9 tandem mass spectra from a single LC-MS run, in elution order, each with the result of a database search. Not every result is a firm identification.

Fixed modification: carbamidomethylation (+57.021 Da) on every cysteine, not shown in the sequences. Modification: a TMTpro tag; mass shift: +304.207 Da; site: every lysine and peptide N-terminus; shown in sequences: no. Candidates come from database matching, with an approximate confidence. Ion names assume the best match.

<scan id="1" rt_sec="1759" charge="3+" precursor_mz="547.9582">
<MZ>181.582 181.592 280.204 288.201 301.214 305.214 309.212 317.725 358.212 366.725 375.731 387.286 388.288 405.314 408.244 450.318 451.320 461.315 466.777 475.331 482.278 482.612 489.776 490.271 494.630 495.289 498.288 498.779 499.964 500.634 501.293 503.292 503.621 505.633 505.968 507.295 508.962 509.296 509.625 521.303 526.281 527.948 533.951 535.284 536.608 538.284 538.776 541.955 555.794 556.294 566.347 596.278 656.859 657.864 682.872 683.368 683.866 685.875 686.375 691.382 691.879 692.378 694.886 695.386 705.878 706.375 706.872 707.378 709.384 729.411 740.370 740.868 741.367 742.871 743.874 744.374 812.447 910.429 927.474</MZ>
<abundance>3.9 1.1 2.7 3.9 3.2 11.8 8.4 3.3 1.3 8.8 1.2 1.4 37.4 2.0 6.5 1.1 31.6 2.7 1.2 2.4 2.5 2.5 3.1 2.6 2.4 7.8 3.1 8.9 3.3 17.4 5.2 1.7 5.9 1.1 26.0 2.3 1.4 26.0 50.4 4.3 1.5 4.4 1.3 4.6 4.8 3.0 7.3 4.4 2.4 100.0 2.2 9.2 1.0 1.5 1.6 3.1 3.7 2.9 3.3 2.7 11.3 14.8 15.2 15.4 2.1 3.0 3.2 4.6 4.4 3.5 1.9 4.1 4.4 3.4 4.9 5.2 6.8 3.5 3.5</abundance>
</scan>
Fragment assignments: 451.320 = y1 +K, 566.347 = y2 +D, 729.411 = y3 +Y, 910.429 = y4 +T[Phospho], 461.315 = b1 +R, 309.212 = b2^2+ +R, 366.725 = b3^2+ +D, 596.278 = b6^2+ +T[Phospho]YD, 812.447 = y4-H3PO4, 927.474 = y5-H3PO4, 358.212 = b3-NH3^2+, 408.244 = b4-H3PO4^2+, 489.776 = b5-H3PO4^2+, 541.955 = parent-H2O^3+, 305.214 = cleaved tag
Potential peptides: {"RRDT[Phospho]YDK": "almost certain"}
Modified residues: phosphorylation on T4 | Theoretical neutral mass: 1640.8533 Da | Bonds covered: 6 of 6 | Neutral mass: 1640.853 Da

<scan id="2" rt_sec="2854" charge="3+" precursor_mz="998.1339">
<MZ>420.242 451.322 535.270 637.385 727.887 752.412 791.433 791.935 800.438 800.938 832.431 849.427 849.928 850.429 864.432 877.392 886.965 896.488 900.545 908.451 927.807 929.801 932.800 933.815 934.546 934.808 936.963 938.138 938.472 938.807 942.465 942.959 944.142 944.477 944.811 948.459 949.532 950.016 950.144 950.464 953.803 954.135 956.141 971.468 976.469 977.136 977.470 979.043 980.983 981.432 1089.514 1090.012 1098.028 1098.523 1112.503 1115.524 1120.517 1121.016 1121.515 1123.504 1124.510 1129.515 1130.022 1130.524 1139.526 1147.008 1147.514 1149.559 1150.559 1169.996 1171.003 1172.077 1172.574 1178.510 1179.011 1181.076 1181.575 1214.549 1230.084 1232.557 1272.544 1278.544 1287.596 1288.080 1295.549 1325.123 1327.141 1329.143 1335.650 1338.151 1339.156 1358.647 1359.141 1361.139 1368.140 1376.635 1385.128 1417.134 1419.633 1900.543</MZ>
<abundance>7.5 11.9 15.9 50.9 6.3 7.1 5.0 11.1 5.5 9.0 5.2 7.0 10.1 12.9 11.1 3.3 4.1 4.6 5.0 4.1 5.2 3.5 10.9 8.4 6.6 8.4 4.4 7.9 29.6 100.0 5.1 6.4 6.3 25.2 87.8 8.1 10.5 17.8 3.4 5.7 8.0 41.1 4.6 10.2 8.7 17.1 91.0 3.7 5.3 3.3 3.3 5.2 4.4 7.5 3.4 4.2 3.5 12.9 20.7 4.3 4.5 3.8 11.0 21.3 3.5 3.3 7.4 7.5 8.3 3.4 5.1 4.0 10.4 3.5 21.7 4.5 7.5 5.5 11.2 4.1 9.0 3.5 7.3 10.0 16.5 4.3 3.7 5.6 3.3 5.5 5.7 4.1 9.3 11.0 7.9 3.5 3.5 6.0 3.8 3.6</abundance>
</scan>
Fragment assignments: 451.322 = y1 +K, 637.385 = y3 +GE, 752.412 = y4 +D, 1178.510 = y7 +S[Phospho]CV, 849.427 = y9^2+ +KS, 1115.524 = y14^2+, 420.242 = b1 +D, 535.270 = b2 +D, 877.392 = b5 +NNN, 976.469 = b6 +V, 1123.504 = b7 +M[Oxidation], 1295.549 = b9 +GD, 864.432 = b10^2+ +K, 800.438 = y9-H3PO4^2+, 942.465 = b12-H3PO4^2+, 1129.515 = b15-H3PO4^2+, 1169.996 = b15-NH3^2+, 800.938 = y9-H3PO4^2+ M+1, 849.928 = y9^2+ M+1, 850.429 = y9^2+ M+2, 942.959 = b12-H3PO4^2+ M+1, 1124.510 = b7 M+1
Potential peptides: {"DDNNNVM[Oxidation]GDKSS[Phospho]CVDGEK": "highly likely", "DDNNNVM[Oxidation]GDKS[Phospho]SCVDGEK": "less likely"}
Modified residues: oxidation on M7 and phosphorylation on S12 | Theoretical neutral mass: 2991.3773 Da | Bonds covered: 12 of 17 | Neutral mass: 2991.380 Da

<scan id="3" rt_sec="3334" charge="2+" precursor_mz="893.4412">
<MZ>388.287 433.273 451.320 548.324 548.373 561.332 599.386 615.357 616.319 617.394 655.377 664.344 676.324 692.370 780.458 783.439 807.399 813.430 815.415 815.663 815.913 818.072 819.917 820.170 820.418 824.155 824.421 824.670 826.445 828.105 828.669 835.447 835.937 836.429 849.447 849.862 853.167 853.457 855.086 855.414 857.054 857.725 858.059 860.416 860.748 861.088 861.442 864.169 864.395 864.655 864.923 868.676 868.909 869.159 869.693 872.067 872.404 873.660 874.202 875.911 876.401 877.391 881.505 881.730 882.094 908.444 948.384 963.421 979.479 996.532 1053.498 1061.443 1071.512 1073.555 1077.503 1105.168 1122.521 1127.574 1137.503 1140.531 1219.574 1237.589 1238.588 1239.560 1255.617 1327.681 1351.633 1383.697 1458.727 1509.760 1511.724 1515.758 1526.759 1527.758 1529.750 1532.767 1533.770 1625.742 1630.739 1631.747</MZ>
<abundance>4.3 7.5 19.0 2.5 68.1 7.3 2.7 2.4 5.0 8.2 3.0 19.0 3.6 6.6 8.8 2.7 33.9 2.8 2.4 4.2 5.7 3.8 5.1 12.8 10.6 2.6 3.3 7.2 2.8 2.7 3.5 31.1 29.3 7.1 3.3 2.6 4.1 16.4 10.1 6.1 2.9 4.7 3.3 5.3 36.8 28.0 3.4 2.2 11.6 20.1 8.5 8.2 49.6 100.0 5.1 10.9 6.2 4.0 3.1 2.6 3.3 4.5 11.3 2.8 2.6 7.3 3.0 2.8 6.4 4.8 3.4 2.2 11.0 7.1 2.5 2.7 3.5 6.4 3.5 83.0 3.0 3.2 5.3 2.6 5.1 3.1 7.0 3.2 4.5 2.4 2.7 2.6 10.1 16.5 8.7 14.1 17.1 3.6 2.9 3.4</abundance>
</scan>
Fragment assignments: 451.320 = y1 +K, 548.373 = y2 +P, 979.479 = y5 +TYS[Phospho], 433.273 = b1 +Q, 561.332 = b2 +Q, 692.370 = b3 +M, 807.399 = b4 +D, 908.444 = b5 +T, 1071.512 = b6 +Y, 617.394 = y3-H3PO4, 780.458 = y4-H3PO4, 860.416 = y4-H2O, 881.505 = y5-H3PO4, 996.532 = y6-H3PO4, 1127.574 = y7-H3PO4, 1053.498 = b6-H2O, 1140.531 = b7-H3PO4, 1237.589 = b8-H3PO4
Potential peptides: {"QQMDTYS[Phospho]PK": "almost certain"}
Modified residues: phosphorylation on S7 | Theoretical neutral mass: 1784.8665 Da | Bonds covered: 8 of 8 | Neutral mass: 1784.868 Da

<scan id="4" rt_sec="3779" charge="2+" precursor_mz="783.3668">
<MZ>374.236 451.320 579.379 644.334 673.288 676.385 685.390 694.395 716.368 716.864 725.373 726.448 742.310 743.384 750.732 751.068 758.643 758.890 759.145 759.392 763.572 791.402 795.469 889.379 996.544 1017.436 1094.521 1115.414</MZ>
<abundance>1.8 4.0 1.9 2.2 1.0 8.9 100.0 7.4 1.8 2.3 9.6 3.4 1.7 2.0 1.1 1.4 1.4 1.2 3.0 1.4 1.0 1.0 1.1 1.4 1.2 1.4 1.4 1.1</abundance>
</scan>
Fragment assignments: 451.320 = y1 +K, 579.379 = y2 +Q, 726.448 = y3 +F, 1094.521 = y6 +SNS[Phospho], 673.288 = b3 +S[Phospho]SN, 1115.414 = b6 +S[Phospho]FQ, 795.469 = y4-H3PO4, 996.544 = y6-H3PO4, 742.310 = b4-H3PO4, 889.379 = b5-H3PO4, 1017.436 = b6-H3PO4
Potential peptides: {"S[Phospho]SNS[Phospho]FQK": "highly likely"}
Modified residues: phosphorylation on S1 and phosphorylation on S4 | Theoretical neutral mass: 1564.7185 Da | Bonds covered: 5 of 6 | Neutral mass: 1564.719 Da

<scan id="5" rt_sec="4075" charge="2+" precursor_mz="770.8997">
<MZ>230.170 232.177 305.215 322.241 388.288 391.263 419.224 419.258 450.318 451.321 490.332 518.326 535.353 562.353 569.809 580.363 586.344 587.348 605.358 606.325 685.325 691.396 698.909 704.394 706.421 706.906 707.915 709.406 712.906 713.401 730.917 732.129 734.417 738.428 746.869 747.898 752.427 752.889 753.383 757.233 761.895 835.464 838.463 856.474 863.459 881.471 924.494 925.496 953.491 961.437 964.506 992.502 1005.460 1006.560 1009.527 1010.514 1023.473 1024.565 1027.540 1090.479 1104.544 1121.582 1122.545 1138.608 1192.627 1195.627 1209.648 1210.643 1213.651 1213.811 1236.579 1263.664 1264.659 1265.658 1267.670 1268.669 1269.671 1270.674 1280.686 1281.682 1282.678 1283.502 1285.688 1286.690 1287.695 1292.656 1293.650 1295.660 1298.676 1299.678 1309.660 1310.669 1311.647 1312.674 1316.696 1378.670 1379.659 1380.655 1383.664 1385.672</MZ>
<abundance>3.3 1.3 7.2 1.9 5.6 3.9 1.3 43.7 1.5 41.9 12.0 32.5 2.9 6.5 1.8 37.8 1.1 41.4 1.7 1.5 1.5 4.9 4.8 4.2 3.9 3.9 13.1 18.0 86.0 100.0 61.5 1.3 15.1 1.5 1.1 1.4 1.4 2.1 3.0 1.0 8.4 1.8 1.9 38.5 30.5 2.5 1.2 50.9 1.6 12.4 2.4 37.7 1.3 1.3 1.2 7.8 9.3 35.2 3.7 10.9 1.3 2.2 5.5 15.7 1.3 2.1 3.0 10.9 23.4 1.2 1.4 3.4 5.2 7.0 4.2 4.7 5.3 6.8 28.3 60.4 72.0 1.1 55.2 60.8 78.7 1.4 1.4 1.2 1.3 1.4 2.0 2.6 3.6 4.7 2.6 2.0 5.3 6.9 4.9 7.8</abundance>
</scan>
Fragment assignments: 451.321 = y1 +K, 580.363 = y2 +E, 709.406 = y3 +E, 856.474 = y4 +F, 1023.473 = y5 +S[Phospho], 1122.545 = y6 +V, 419.258 = b1 +N, 518.326 = b2 +V, 685.325 = b3 +S[Phospho], 961.437 = b5 +FE, 1090.479 = b6 +E, 562.353 = y2-H2O, 691.396 = y3-H2O, 838.463 = y4-H2O, 925.496 = y5-H3PO4, 1005.460 = y5-H2O, 1024.565 = y6-H3PO4, 587.348 = b3-H3PO4, 734.417 = b4-H3PO4, 863.459 = b5-H3PO4, 992.502 = b6-H3PO4, 391.263 = a1, 490.332 = a2, 761.895 = parent-H2O^2+, 305.215 = cleaved tag
Potential peptides: {"NVS[Phospho]FEEK": "almost certain"}
Modified residues: phosphorylation on S3 | Theoretical neutral mass: 1539.7831 Da | Bonds covered: 6 of 6 | Neutral mass: 1539.785 Da

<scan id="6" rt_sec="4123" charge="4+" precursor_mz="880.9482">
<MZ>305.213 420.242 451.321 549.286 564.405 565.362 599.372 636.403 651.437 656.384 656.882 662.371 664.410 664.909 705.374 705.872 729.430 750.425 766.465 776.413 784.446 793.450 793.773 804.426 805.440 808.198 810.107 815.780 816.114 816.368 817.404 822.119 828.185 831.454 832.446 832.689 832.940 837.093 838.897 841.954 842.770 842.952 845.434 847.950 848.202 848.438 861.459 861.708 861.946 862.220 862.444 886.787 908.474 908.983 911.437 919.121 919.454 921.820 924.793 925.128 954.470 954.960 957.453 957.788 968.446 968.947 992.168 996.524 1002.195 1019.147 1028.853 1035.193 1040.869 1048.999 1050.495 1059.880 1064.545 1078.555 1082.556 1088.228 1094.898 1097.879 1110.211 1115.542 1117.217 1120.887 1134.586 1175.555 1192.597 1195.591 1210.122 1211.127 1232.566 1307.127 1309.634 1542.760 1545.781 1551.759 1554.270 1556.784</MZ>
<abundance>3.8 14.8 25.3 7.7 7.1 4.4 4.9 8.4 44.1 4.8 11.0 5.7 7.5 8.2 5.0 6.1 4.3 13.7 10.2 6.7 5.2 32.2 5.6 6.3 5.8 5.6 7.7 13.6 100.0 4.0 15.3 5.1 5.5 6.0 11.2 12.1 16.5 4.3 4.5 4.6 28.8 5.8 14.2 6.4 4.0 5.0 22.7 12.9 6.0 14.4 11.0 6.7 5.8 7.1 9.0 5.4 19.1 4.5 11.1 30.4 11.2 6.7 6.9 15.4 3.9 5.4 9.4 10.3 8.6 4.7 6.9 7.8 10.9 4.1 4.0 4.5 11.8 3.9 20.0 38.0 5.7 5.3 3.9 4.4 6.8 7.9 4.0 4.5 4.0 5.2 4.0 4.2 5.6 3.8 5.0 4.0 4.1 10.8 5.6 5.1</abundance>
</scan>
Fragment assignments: 451.321 = y1 +K, 564.405 = y2 +L, 651.437 = y3 +S, 766.465 = y4 +D, 664.410 = y6^2+ +KE, 793.450 = y8^2+ +EE, 908.474 = y10^2+ +DD, 420.242 = b1 +D, 549.286 = b2 +E, 662.371 = b3 +I, 776.413 = b4 +N, 968.446 = b11^2+, 957.453 = b16^3+, 784.446 = y8-H2O^2+, 841.954 = y9-H2O^2+, 1542.760 = y18-NH3^2+, 845.434 = b5-H3PO4, 1175.555 = b8-H3PO4, 804.426 = b9-H3PO4^2+, 861.946 = b10-H3PO4^2+, 919.454 = b11-H3PO4^2+, 305.213 = cleaved tag, 664.909 = y6^2+ M+1, 862.444 = b10-H3PO4^2+ M+1, 908.983 = y10^2+ M+1, 957.788 = b16^3+ M+1, 968.947 = b11^2+ M+1
Potential peptides: {"DEINS[Phospho]SNEKDDEEKEDSLK": "more likely than not", "DEINSS[Phospho]NEKDDEEKEDSLK": "less likely"}
Neutral mass: 3519.764 Da

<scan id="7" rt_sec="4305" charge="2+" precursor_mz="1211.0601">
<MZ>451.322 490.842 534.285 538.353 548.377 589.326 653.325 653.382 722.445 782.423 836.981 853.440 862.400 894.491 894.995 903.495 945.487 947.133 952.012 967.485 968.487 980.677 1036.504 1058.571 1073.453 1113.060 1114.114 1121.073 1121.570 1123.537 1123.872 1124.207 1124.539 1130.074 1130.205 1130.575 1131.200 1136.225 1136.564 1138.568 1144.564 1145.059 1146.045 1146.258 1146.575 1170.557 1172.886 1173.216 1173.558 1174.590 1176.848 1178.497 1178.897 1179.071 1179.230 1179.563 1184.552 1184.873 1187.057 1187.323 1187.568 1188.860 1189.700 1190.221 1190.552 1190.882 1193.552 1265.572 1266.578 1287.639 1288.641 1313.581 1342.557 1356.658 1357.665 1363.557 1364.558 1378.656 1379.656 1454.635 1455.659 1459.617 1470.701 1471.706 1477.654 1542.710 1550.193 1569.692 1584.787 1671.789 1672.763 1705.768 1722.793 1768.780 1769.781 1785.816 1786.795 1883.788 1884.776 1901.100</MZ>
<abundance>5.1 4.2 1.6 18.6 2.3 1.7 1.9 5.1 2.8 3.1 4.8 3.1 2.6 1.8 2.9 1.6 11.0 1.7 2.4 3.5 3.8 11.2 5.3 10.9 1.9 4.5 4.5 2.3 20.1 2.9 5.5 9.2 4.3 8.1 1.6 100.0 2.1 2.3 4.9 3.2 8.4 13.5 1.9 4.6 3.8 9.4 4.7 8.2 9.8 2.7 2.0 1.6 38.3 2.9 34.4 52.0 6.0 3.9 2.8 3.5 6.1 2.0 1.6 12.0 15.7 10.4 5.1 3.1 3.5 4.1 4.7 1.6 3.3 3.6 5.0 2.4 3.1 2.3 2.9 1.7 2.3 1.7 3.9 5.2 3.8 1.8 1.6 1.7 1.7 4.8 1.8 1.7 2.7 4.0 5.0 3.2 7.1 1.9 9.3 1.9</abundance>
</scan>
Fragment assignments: 451.322 = y1 +K, 538.353 = y2 +S, 653.382 = y3 +D, 782.423 = y4 +E, 945.487 = y5 +Y, 1058.571 = y6 +I, 1287.639 = y8 +ND, 1454.635 = y9 +S[Phospho], 1768.780 = y12 +SLN, 653.325 = b3 +SM[Oxidation]N, 853.440 = b5 +SL, 967.485 = b6 +N, 1363.557 = b9 +S[Phospho]ND, 1883.788 = b13, 1356.658 = y9-H3PO4, 1470.701 = y10-H3PO4, 589.326 = b3-CH4SO, 1036.504 = b7-H3PO4, 1265.572 = b9-H3PO4, 1378.656 = b10-H3PO4, 1459.617 = b10-NH3, 1785.816 = b13-H3PO4, 1179.071 = parent-CH4SO^2+, 968.487 = b6 M+1, 1266.578 = b9-H3PO4 M+1, 1288.641 = y8 M+1, 1357.665 = y9-H3PO4 M+1, 1364.558 = b9 M+1, 1379.656 = b10-H3PO4 M+1, 1471.706 = y10-H3PO4 M+1, 1769.781 = y12 M+1
Potential peptides: {"SM[Oxidation]NSLNS[Phospho]NDIYEDSK": "highly likely"}
Modified residues: oxidation on M2 and phosphorylation on S7 | Theoretical neutral mass: 2420.1064 Da | Bonds covered: 10 of 14 | Neutral mass: 2420.106 Da

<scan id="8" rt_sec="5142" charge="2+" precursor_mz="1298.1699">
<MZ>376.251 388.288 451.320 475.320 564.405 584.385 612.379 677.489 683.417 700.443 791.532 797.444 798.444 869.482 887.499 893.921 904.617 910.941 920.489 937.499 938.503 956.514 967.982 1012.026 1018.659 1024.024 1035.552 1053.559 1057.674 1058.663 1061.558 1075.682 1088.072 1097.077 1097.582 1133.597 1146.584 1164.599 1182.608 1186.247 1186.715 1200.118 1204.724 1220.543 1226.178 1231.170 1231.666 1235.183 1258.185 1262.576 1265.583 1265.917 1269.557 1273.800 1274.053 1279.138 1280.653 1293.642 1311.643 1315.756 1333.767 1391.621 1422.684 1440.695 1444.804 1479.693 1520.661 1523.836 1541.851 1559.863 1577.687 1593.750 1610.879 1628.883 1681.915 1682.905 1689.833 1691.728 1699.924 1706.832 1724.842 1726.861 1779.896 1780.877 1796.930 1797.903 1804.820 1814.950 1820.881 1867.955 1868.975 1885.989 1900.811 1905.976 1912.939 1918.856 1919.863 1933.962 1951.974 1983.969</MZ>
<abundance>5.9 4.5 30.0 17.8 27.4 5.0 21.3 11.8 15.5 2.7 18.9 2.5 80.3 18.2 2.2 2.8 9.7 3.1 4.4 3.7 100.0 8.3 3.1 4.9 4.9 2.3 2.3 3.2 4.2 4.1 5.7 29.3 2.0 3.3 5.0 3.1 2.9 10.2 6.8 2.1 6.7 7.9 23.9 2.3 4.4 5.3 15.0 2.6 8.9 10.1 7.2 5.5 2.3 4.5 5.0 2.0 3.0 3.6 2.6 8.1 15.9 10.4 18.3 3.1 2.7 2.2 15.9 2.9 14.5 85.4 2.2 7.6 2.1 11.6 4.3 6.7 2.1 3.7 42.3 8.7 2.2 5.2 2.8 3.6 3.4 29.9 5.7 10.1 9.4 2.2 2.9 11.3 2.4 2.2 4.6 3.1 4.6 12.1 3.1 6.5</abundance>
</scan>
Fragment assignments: 451.320 = y1 +K, 564.405 = y2 +L, 677.489 = y3 +I, 791.532 = y4 +N, 904.617 = y5 +L, 1018.659 = y6 +N, 1075.682 = y7 +G, 1204.724 = y8 +E, 1333.767 = y9 +E, 1559.863 = y11 +PE, 1726.861 = y12 +S[Phospho], 1797.903 = y13 +A, 1912.939 = y14 +D, 1983.969 = y15 +A, 376.251 = b1 +A, 475.320 = b2 +V, 612.379 = b3 +H, 683.417 = b4 +A, 798.444 = b5 +D, 869.482 = b6 +A, 1262.576 = b9 +S[Phospho]PE, 1391.621 = b10 +E, 1520.661 = b11 +E, 1577.687 = b12 +G, 1691.728 = b13 +N, 1804.820 = b14 +L, 1918.856 = b15 +N, 1058.663 = y7-NH3, 1186.715 = y8-H2O, 1315.756 = y9-H2O, 1444.804 = y10-H2O, 1541.851 = y11-H2O, 1628.883 = y12-H3PO4, 1699.924 = y13-H3PO4, 1779.896 = y13-H2O, 1780.877 = y13-NH3, 1814.950 = y14-H3PO4, 1885.989 = y15-H3PO4, 1012.026 = y16-H3PO4^2+, 1061.558 = y17-H3PO4^2+, 938.503 = b7-H3PO4, 1035.552 = b8-H3PO4, 1164.599 = b9-H3PO4, 1293.642 = b10-H3PO4, 1422.684 = b11-H3PO4, 1479.693 = b12-H3PO4, 1593.750 = b13-H3PO4, 1706.832 = b14-H3PO4, 1820.881 = b15-H3PO4, 910.941 = b15-H3PO4^2+, 1933.962 = b16-H3PO4, 1024.024 = b17-H3PO4^2+, 584.385 = a3, 1919.863 = b15 M+1
Potential peptides: {"AVHADAS[Phospho]PEEEGNLNILK": "almost certain"}
Modified residues: phosphorylation on S7 | Theoretical neutral mass: 2594.3238 Da | Bonds covered: 16 of 17 | Neutral mass: 2594.325 Da

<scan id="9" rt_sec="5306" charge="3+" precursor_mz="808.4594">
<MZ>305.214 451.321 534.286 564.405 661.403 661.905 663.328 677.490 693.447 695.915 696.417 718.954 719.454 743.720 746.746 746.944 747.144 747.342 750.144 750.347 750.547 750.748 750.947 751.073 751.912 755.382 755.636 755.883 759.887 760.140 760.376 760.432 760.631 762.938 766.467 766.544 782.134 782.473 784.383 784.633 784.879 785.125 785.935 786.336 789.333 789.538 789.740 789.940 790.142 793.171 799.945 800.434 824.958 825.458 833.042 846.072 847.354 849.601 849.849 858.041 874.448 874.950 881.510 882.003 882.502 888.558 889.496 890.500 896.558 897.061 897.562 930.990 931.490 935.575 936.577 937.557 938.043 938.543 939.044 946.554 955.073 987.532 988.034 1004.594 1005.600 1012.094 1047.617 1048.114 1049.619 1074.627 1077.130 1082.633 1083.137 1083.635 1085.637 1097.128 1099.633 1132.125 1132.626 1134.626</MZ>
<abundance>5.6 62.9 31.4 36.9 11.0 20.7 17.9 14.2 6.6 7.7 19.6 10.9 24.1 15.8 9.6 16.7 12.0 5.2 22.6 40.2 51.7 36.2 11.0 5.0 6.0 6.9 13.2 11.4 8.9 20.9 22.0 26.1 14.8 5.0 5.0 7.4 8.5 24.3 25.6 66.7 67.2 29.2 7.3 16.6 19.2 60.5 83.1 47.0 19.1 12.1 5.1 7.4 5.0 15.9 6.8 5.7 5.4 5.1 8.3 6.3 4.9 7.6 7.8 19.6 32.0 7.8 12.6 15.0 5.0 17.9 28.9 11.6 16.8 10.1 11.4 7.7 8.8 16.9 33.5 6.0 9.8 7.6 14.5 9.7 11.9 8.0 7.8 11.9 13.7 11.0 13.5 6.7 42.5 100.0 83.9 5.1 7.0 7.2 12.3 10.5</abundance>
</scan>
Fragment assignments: 451.321 = y1 +K, 564.405 = y2 +I, 677.490 = y3 +I, 935.575 = y5 +EE, 534.286 = b2 +ND, 663.328 = b3 +E, 889.496 = b5 +II, 661.403 = b6^2+ +K, 1004.594 = y6-H3PO4, 718.954 = y7-H3PO4^2+, 896.558 = y10-H3PO4^2+, 695.915 = b7-H3PO4^2+, 760.432 = b8-H3PO4^2+, 824.958 = b9-H3PO4^2+, 938.043 = b11-H3PO4^2+, 305.214 = cleaved tag, 936.577 = y5 M+1, 938.543 = b11-H3PO4^2+ M+1, 939.044 = b11-H3PO4^2+ M+2, 1005.600 = y6-H3PO4 M+1
Potential peptides: {"NDEIIKS[Phospho]EEIIK": "highly likely"}
Modified residues: phosphorylation on S7 | Theoretical neutral mass: 2422.3542 Da | Bonds covered: 8 of 11 | Neutral mass: 2422.356 Da

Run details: Species of origin: Plasmodium falciparum 3D7. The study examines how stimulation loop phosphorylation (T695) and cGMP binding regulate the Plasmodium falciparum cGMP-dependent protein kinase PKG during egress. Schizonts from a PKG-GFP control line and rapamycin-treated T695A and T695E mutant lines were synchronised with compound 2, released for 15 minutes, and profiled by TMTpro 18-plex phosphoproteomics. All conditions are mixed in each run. The protease used was trypsin. The instrument in this experiment was Orbitrap Eclipse; ions were fragmented by CID.